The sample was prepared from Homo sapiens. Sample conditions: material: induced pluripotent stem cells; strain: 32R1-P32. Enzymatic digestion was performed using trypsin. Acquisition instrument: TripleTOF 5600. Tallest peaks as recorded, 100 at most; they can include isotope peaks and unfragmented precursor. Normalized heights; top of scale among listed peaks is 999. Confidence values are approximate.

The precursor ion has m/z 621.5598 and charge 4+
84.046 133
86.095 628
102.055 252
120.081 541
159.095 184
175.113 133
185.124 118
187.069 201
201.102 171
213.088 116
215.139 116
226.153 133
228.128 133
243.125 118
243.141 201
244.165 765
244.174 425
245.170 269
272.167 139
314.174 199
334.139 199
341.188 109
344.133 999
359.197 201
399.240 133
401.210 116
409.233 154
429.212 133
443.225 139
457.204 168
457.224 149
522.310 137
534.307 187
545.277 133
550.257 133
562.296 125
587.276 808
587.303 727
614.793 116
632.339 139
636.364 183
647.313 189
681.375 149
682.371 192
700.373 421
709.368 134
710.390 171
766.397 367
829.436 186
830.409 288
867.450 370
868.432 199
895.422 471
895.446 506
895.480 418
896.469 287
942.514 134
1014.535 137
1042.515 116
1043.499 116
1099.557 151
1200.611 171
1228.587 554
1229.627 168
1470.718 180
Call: IREYFGEFGEIEAIELPMDPK
Probability: 99%
Competing matches: n/a
Mods: none; Elemental formula: C114H171N25O35S; Monoisotopic mass: 2482.2090 Da; Error: +0.4 ppm; Explained intensity: 55%; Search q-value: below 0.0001; Source protein: Heterogeneous nuclear ribonucleoprotein A/B (HNRNPAB, Q99729); Organism: Homo sapiens; Observed mass: 2482.210 Da
Annotated peaks:
y2 +PK	244.165
y3 +D	359.197
y5 +PM	587.276
y6 +L	700.373
y7 +E	829.436
y8 +I	942.514
b3 +IRE	399.240
b4 +Y	562.296
b5 +F	709.368
b6 +G	766.397
b7 +E	895.422
b8 +F	1042.515
b9 2+ +G	550.257
b10 +E	1228.587
b10 2+	614.793
b12 +IE	1470.718
y3-H2O	341.188
y6-H2O	682.371
b4-NH3	545.277
a4	534.307
a5	681.375
a7	867.450
internal-IEA	314.174
internal-PMD	344.133
immonium E-H2O	84.046
immonium L/I	86.095
immonium E	102.055
immonium F	120.081
y2 iso1	245.170